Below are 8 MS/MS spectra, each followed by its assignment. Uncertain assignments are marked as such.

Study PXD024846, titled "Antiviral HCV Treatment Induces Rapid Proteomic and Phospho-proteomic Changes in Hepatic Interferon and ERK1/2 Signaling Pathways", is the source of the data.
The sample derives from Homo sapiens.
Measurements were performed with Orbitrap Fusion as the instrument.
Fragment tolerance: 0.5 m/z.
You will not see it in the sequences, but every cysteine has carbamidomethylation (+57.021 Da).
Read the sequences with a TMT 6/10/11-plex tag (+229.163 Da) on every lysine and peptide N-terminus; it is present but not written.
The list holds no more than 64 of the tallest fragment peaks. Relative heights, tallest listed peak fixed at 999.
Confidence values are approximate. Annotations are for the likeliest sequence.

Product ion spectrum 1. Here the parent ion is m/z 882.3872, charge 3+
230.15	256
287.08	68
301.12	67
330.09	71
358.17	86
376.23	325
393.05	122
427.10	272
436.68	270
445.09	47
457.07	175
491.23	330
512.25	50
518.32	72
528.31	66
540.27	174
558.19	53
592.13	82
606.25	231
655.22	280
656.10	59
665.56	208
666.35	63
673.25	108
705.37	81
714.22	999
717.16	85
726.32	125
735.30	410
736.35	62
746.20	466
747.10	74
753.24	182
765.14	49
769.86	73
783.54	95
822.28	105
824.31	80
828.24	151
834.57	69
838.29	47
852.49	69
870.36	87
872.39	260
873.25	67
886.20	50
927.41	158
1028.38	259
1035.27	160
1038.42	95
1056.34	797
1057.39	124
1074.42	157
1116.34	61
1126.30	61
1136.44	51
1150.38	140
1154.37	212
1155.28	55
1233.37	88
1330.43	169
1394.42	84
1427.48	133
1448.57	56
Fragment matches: y1 (376.23), y2 (491.23), y3 (606.25), y4 (735.30), y5 (872.39), y5++ (436.68), y6++ (518.32), y7 (1150.38), y9 (1394.42), y10++ (746.20), b1 (287.08), b2 (358.17), b5 (753.24), b6 (824.31), b10 (1154.37), b3-H3PO4 (427.10), b4-H3PO4 (540.27), b5-H3PO4 (655.22), b6-H3PO4 (726.32), b8-H3PO4 (870.36), b9-H3PO4 (927.41), b10-H2O (1136.44), b15-H3PO4++ (838.29), a2 (330.09), b5-H3PO4 iso1 (656.10), y4 iso1 (736.35), y5 iso1 (873.25), b10 iso1 (1155.28)
Possible sequences:
#1 GAS[Phospho]LDAGSGEPPM[Oxidation]DYHEDDK (99%)
Calculated mass: 2644.1406 Da; Protein's organism: Homo sapiens; Neutral mass: 2644.140 Da

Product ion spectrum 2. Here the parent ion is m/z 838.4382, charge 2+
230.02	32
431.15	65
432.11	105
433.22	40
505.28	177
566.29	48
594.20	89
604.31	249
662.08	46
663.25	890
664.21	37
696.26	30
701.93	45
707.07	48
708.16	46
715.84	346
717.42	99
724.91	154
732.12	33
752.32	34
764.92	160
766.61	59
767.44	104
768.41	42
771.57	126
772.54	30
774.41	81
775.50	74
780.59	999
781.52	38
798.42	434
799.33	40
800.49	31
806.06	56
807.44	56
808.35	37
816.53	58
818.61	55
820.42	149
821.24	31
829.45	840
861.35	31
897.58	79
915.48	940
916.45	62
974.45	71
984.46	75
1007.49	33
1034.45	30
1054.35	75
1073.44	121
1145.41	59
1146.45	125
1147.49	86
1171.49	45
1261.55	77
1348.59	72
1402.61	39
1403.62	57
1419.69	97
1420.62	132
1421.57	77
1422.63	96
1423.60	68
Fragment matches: y2 (505.28), y3 (604.31), y4 (717.42), y5 (818.61), y6 (915.48), b2 (431.15), b3 (594.20), b8 (1171.49), b9++ (764.92), y6-H2O (897.58), y7-H3PO4 (984.46), y9-H3PO4 (1261.55), b4-H3PO4 (663.25), b6-H3PO4 (861.35), b7-H3PO4 (974.45), b7-H2O (1054.35), b8-H3PO4 (1073.44), b9-H3PO4++ (715.84), a3 (566.29), parent-H2O++ (829.45), b4-H3PO4 iso1 (664.21), y6 iso1 (916.45)
Possible sequences:
#1 SNYS[Phospho]PTIVKE (99%)
Calculated mass: 1674.8635 Da; Protein's organism: Homo sapiens; Neutral mass: 1674.862 Da

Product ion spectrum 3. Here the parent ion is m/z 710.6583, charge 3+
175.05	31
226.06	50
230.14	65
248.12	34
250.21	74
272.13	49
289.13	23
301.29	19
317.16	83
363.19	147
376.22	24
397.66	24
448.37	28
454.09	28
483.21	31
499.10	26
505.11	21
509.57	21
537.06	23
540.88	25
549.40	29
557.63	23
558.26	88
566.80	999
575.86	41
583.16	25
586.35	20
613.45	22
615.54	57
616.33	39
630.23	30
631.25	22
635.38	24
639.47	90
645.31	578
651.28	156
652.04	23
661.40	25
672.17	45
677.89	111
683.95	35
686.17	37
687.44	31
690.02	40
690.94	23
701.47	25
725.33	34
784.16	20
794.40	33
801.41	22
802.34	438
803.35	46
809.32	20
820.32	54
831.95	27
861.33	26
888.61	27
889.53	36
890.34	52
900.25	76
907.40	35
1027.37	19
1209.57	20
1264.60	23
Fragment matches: y1 (175.05), y2 (272.13), y6 (725.33), y6++ (363.19), b1 (317.16), b6 (900.25), y7-H3PO4 (794.40), y7-H3PO4++ (397.66), y9-H2O++ (558.26), b3-H3PO4 (483.21), b4-H3PO4 (630.23), b5-H3PO4 (687.44), b6-H3PO4 (802.34), b8-H3PO4 (1027.37), a1 (289.13), y10-H3PO4++ or y9++ (566.80), parent-H3PO4+++ (677.89), b6-H3PO4 iso1 (803.35)
Possible sequences:
#1 SPS[Phospho]FGDPQLS[Phospho]PEARPR (85%)
#2 S[Phospho]PSFGDPQLS[Phospho]PEARPR (10%)
Same sequence; the site is what is uncertain.
Calculated mass: 2128.9547 Da; Neutral mass: 2128.953 Da

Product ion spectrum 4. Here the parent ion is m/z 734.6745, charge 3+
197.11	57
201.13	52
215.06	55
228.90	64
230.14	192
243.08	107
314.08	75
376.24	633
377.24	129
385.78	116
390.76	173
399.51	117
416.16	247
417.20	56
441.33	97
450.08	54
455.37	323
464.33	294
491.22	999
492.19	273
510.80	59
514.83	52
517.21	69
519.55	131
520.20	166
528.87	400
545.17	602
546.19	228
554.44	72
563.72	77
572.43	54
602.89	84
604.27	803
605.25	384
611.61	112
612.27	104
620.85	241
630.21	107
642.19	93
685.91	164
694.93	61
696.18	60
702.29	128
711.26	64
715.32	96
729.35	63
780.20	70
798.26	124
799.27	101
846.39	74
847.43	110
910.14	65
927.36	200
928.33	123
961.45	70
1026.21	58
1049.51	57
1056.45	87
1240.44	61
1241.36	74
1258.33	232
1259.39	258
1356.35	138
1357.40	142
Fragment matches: y1 (376.24), y2 (491.22), y3 (604.27), y5 (846.39), y6 (961.45), b2 (416.16), b3 (545.17), b4 (642.19), b5 (729.35), b9 (1241.36), b10 (1356.35), y4-H2O (715.32), b5-H2O (711.26), b6-H3PO4 (798.26), b7-H3PO4 (927.36), b7-H3PO4++ (464.33), b8-H3PO4 (1056.45), b8-H3PO4++ (528.87), b9-H3PO4++ (572.43), b9-H2O++ (612.27), b10-H3PO4++ (630.21), b13-H2O++ (847.43), a3 (517.21), parent-H3PO4+++ (702.29), y1 iso1 (377.24), b2 iso1 (417.20), y2 iso1 (492.19), b3 iso1 (546.19), y3 iso1 (605.25), b7-H3PO4 iso1 (928.33), b10 iso1 (1357.40)
Possible sequences:
#1 ADEPSS[Phospho]EESDLEIDK (85%)
#2 ADEPS[Phospho]SEESDLEIDK (10%)
Same sequence; the site is what is uncertain.
Calculated mass: 2201.0030 Da; Neutral mass: 2201.002 Da

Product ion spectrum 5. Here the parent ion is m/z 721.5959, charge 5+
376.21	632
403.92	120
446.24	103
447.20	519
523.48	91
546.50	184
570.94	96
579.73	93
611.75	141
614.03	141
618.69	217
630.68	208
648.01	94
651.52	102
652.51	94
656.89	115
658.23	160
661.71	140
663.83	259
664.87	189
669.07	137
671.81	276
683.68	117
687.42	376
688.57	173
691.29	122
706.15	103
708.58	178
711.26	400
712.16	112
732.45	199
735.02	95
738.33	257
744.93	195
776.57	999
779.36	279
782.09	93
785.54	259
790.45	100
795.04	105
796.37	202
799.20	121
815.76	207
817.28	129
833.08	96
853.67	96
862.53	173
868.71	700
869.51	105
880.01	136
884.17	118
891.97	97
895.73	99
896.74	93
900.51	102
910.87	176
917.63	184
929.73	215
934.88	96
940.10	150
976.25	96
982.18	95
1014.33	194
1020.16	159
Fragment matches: no assignments
Possible sequences: none found
Neutral mass: 3602.943 Da

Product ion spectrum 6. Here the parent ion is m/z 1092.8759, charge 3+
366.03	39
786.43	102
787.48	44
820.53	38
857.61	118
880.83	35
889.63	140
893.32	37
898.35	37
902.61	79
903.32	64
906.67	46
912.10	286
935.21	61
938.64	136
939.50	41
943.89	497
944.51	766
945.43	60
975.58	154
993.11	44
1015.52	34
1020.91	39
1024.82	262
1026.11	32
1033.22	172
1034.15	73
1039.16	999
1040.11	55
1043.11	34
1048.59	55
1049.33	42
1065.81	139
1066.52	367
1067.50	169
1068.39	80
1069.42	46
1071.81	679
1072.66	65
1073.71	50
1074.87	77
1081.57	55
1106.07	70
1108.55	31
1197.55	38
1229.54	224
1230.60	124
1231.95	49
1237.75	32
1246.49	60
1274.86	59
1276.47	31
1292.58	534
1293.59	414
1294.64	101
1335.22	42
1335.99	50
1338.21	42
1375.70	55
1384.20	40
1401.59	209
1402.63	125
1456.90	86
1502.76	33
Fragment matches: no assignments
Possible sequences: no confident match
Neutral mass: 3275.606 Da

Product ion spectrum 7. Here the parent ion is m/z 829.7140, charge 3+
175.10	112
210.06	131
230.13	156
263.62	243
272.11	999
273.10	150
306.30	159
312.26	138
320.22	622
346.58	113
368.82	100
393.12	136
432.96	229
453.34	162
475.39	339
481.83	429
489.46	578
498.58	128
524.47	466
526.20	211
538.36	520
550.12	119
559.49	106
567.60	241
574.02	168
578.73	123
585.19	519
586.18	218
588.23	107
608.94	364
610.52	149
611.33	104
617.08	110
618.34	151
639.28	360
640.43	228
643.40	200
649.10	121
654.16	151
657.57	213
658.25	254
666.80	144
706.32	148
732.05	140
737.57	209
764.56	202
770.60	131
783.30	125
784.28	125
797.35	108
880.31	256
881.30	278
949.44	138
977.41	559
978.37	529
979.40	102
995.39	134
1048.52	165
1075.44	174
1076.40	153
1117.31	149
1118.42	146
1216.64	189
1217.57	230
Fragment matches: y1 (175.10), y2 (272.11), y5 (585.19), y7 (881.30), y8 (978.37), y9 (1075.44), b6++ (453.34), b7++ (481.83), y7-H3PO4 (783.30), y8-H3PO4 (880.31), y9-H3PO4 (977.41), b3-H3PO4++ (263.62), b4-H3PO4++ (320.22), b5-H3PO4++ (368.82), b7-H3PO4++ (432.96), b10-H3PO4++ (567.60), b12-H3PO4++ (706.32), b8-H3PO4++ or y9-H3PO4++ (489.46), b8++ or y9++ (538.36), parent-H3PO4+++ (797.35), y5 iso1 (586.18), y8 iso1 (979.40)
Possible sequences:
#1 RAS[Phospho]LPAGLVGT[Phospho]PPES[Phospho]PSEPR (95%)
Calculated mass: 2486.1212 Da; Protein's organism: Homo sapiens; Neutral mass: 2486.120 Da

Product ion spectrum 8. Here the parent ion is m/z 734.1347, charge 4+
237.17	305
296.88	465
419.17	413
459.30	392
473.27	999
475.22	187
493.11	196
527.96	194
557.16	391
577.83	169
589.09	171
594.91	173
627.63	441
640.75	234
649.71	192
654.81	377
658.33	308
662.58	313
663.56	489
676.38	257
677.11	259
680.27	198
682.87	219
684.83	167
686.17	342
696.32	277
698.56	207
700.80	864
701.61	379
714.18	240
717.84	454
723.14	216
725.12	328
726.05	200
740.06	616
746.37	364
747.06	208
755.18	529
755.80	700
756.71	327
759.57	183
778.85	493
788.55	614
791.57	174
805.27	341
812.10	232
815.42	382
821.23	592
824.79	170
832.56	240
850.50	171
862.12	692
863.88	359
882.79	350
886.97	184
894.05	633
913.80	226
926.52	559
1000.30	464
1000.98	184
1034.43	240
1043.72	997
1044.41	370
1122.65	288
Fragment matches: y2 (473.27), y5 (658.33), y9++ (527.96), y11++ (662.58), y12++ (755.80), y13++ (805.27), y14++ (862.12), y15++ (926.52), y16++ (1000.30), b17+++ (759.57), b4-NH3 (680.27), b7-H3PO4++ (493.11)
Possible sequences:
#1 RHSSAS[Phospho]FENVWLRPGELGGAPK (65%)
#2 RHS[Phospho]SASFENVWLRPGELGGAPK (25%)
#3 RHSS[Phospho]ASFENVWLRPGELGGAPK (10%)
Same sequence; the site is what is uncertain.
Protein's organism: Homo sapiens; Neutral mass: 2932.510 Da